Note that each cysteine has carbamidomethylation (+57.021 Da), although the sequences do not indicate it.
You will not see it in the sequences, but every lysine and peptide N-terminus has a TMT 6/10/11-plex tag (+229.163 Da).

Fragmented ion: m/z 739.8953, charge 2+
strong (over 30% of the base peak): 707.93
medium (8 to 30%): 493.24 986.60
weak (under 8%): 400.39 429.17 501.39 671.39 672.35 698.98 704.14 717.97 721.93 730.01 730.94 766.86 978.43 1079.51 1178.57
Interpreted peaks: -
ID: unknown
Neutral mass: 1477.776 Da

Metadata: The sample material stems from Saccharomyces cerevisiae. Sample details: run type: fraction series; method: TMT 2-plex, multinotch SPS-MS3, Orbitrap Fusion; fraction: fraction 19. Expect fragment mass errors of up to 0.5 m/z.